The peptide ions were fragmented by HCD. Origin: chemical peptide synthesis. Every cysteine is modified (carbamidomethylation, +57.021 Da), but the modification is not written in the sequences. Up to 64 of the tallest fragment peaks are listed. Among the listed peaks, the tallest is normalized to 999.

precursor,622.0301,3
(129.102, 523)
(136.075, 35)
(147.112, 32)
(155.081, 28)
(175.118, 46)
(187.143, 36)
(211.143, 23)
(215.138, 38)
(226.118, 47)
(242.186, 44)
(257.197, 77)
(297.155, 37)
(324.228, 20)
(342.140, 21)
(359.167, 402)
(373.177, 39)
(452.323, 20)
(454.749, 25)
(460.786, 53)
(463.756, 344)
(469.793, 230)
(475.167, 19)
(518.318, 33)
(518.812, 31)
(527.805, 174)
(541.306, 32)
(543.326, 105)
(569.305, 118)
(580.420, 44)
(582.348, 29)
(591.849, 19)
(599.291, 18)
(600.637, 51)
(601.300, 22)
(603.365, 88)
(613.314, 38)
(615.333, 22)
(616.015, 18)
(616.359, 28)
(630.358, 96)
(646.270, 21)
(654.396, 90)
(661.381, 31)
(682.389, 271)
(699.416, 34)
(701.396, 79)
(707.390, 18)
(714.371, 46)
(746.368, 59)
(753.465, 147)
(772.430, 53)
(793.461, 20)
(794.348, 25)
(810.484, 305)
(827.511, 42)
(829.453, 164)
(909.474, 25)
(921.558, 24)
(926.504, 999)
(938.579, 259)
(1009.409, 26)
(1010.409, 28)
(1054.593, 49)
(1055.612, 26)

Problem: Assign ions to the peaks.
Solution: y1+ +R 175.118, y5+ 543.326, y6+ +S 630.358, y7+ +A 701.396, y8+ +A 772.430, y9+ +G 829.453, y10+ +P 926.504, y10++ 463.756, y11+ +K 1054.593, y11++ 527.805, y12++ +K 591.849, y15++ +PLL 753.465, b3+ +RSD 359.167, b5+ +PL 569.305, b6+ +L 682.389, b7+ +K 810.484, b8+ +K 938.579, b8++ 469.793, b9++ +P 518.318, b11++ +GA 582.348, b13++ +AS 661.381, y10-NH3+ 909.474, y10-H2O++ 454.749, b3-NH3+ 342.140, b7-NH3+ 793.461, b8-NH3+ 921.558, b8-H2O++ 460.786, a5+ 541.306, a6+ 654.396, precursor-NH3+++ 616.359, int(PG) 155.081, int(PL) 211.143, int(PGA) 226.118, int(LK) 242.186, int(KK) 257.197, int(PGAA) 297.155, int(PLL) 324.228, int(PLLK) 452.323, int(PLLKK) 580.420

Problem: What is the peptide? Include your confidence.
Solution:
1) RSDPLLKKPGAASPLASR	very high

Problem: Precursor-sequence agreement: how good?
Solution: Compared with the calculated m/z (622.0303), the error amounts to -0.3 ppm.

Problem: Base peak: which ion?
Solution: m/z 926.504 is labelled y10+, which refers to the last 10 residues (PGAASPLASR), charge 1+.

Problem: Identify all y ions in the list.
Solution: y1, y5, y6, y7, y8, y9, y10, y11, y12 and y15.